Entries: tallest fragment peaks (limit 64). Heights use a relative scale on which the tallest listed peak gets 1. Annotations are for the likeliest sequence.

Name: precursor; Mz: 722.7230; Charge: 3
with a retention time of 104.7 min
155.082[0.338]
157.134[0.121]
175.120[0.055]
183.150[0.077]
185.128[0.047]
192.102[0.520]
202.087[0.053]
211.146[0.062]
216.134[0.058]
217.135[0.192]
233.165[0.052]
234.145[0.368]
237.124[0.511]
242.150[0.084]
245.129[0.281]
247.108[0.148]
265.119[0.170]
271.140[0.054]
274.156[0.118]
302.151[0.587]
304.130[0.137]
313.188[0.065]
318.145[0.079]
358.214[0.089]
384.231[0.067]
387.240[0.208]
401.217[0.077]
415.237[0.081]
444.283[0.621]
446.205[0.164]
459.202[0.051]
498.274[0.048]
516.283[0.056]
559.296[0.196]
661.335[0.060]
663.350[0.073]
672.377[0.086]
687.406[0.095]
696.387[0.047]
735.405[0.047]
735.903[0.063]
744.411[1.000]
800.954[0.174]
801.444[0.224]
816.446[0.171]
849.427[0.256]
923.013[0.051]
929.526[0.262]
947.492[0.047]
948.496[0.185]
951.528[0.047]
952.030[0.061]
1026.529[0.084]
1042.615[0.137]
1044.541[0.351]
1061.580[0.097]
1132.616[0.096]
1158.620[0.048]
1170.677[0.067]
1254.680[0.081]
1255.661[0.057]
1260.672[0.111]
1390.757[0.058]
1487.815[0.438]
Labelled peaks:
mz,ion
155.08,GP internal
183.15,LP-CO internal
211.15,LP internal
216.13,y2-H2O+
217.14,PF-CO internal
234.15,y2+
237.12,a2+
245.13,PF internal
247.11,b2-H2O+
265.12,b2+
302.15,GPF internal
304.13,b3-H2O+
318.15,PGY internal
358.21,PFL internal
415.24,GPFL internal
444.28,y4+
446.21,PGYQ internal
661.34,b6-H2O+
672.38,PGYQLL internal
687.41,y6+
735.41,y13-H2O++
735.90,y13-NH3++
744.41,y13++
800.95,y14++
816.45,y7+
923.01,y16++
929.53,y8+
951.53,y17++
952.03,y17++ iso1
1042.62,y9+
1170.68,y10+
1390.76,y12+
1487.82,y13+
Interpretation: YTGPFLPGYQLLEKDPISK [high]
Mods: none
Theoretical neutral mass: 2165.1409 Da
Mass error: +2.9 ppm
Bonds covered: 12 of 18
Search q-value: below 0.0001
Protein match: 4-hydroxyphenylpyruvate dioxygenase (A0A8R2G765)
Taxon: Bombyx mori
Observed mass: 2165.147 Da
Likely interfering peptide: AIGAALVWYVPER, charge 2, m/z 722.90; its peaks: y1+ 175.12, b2+ 185.13, b3+ 242.15, b4+ 313.19, y3+ 401.22, y5+ 663.35, y6+ 849.43, y7+ 948.50, y8+ 1061.58, y9+ 1132.62, y11+ 1260.67

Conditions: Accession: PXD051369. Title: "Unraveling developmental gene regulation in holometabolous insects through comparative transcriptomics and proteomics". Species sampled: Bombyx mori. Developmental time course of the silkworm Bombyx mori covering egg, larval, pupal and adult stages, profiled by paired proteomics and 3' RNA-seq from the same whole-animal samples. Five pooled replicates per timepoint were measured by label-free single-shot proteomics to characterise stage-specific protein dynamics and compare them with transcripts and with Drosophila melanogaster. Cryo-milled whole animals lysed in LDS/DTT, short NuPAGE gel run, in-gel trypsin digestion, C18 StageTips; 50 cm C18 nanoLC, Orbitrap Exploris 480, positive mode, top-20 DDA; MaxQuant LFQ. Experimental condition: material: whole animal; time: pupa, day 3 post-pupation; stage: pupa. Digest: trypsin. Fragmentation by HCD; spectra measured on Orbitrap Exploris 480.